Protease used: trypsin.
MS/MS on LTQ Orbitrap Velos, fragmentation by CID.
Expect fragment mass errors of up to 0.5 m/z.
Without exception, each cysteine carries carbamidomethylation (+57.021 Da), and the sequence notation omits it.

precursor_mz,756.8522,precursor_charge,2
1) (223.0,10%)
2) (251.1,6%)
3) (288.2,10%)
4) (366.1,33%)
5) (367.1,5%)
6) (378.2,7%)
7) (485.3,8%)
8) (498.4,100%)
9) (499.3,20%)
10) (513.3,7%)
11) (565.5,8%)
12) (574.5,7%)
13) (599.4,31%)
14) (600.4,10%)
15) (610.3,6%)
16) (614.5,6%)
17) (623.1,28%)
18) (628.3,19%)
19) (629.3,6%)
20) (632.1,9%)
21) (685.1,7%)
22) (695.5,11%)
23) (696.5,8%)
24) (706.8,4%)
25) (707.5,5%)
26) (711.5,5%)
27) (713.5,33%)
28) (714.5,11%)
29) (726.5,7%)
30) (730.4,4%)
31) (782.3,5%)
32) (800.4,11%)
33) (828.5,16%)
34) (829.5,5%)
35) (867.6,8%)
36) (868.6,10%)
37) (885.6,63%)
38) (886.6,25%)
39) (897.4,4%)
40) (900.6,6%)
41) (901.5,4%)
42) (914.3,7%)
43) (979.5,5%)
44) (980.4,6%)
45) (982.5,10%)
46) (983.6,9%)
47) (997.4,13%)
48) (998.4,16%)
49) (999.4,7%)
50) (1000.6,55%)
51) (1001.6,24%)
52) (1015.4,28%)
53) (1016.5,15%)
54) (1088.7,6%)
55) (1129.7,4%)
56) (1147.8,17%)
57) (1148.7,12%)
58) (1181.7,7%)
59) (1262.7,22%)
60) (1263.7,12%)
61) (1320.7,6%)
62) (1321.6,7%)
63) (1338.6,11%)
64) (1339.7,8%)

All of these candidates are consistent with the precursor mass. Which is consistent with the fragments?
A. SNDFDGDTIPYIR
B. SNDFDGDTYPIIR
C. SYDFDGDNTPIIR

Option C. The b and y ions that match come to 3 for A, 5 for B and 20 for C.

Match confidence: near certain
Interpreted peaks: 498.4 = y_4+, 885.6 = y_8+, 1000.6 = y_9+, 713.5 = y_6+, 366.1 = b_3+, 599.4 = y_5+, 623.1 = y_11-H2O++, 1015.4 = b_9+, 886.6 = y_8+ iso1, 1001.6 = y_9+ iso1, 1262.7 = y_11+, 499.3 = y_4+ iso1, 628.3 = b_5+, 1147.8 = y_10+, 828.5 = y_7+, 998.4 = b_9-NH3+, 1016.5 = b_9+ iso1, 997.4 = b_9-H2O+, 1263.7 = y_11+ iso1, 1148.7 = y_10+ iso1, 714.5 = y_6+ iso1, 695.5 = y_6-H2O+, 800.4 = b_7+, 1338.6 = b_12+, 982.5 = y_9-H2O+, 868.6 = y_8-NH3+, 223.0 = a_2+, 600.4 = y_5+ iso1, 288.2 = y_2+, 632.1 = y_11++, 867.6 = y_8-H2O+, 485.3 = a_4+, 1339.7 = b_12+ iso1, 914.3 = b_8+, 574.5 = y_10++, 513.3 = b_4+, 1321.6 = b_12-NH3+, 999.4 = b_9-NH3+ iso1, 610.3 = b_5-H2O+, 629.3 = b_5+ iso1, 251.1 = b_2+, 1320.7 = b_12-H2O+, 782.3 = b_7-H2O+, 829.5 = y_7+ iso1, 367.1 = b_3+ iso1, 897.4 = b_8-NH3+, 1129.7 = y_10-H2O+